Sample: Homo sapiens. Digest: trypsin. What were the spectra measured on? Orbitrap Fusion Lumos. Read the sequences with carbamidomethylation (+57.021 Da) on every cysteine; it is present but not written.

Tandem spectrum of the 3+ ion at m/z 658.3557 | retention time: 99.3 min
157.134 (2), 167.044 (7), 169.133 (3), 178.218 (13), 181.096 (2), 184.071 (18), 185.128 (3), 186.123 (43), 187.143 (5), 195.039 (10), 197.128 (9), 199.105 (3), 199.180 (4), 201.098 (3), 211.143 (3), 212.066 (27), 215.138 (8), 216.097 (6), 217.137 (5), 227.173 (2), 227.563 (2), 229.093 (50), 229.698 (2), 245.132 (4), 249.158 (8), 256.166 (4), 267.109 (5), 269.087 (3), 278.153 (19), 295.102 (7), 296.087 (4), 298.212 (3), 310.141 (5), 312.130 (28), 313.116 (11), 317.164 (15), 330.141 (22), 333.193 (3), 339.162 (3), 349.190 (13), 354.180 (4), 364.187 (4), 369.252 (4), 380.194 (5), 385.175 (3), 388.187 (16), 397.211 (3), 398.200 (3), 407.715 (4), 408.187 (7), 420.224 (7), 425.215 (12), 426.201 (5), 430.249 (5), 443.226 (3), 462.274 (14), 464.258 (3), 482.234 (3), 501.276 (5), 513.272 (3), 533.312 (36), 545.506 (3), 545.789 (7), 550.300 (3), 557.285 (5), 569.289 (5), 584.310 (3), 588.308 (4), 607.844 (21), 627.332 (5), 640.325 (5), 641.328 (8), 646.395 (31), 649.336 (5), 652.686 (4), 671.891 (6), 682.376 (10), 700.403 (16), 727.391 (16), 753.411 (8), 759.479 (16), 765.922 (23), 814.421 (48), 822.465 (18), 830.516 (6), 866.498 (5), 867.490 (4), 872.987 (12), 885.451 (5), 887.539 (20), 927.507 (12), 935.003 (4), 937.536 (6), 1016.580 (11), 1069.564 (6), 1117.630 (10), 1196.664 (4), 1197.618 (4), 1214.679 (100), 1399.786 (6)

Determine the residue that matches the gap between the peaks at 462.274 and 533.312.
The gap is 71.038, which matches alanine (A), residue mass 71.037.

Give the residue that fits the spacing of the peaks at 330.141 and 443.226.
The interval measures 113.085 and matches leucine or isoleucine (L/I), residue mass 113.084.

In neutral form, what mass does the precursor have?
The m/z less the proton mass (1.00728), all multiplied by 3, is 1972.045 Da.

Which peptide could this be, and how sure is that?
NNTLMGKPTEGALIALAMK (0.99)

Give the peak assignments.
y(2) = 278.153; y(3) = 349.190; y(4) = 462.274; y(5) = 533.312; y(6) = 646.395; y(7) = 759.479; y(8) = 830.516; y(9) = 887.539; y(10) = 1016.580; y(11) = 1117.630; y(12) = 1214.679; y(12)²⁺ = 607.844; y(13)²⁺ = 671.891; y(14) = 1399.786; y(14)²⁺ = 700.403; y(15)²⁺ = 765.922; y(16)²⁺ = 822.465; y(17)²⁺ = 872.987; b(2) = 229.093; b(3) = 330.141; b(4) = 443.226; b(7)²⁺ = 380.194; y(12)-H2O = 1196.664; b(2)-NH3 = 212.066; b(3)-H2O = 312.130; b(3)-NH3 = 313.116; b(4)-H2O = 425.215; b(4)-NH3 = 426.201; a(2) = 201.098; p-NH3³⁺ = 652.686; AL-CO internal = 157.134; PT-H2O internal = 181.096; AL internal = 185.128; GK internal = 186.123; TL-CO internal = 187.143; TL-H2O internal = 197.128; PT internal = 199.105; TL internal = 215.138; NT internal = 216.097; LM-CO internal = 217.137; LM internal = 245.132; ALA internal = 256.166; ALI internal = 298.212; MGK internal = 317.164; ALIA internal = 369.252; PTEG internal = 385.175; LMGK internal = 430.249; PTEGAL internal = 569.289

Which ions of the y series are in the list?
y2, y3, y4, y5, y6, y7, y8, y9, y10, y11, y12, y13, y14, y15, y16 and y17.

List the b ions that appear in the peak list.
b2, b3, b4 and b7.

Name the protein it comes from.
Calcium-transporting ATPase type 2C member 1 (ATP2C1, P98194), residues 418 to 436.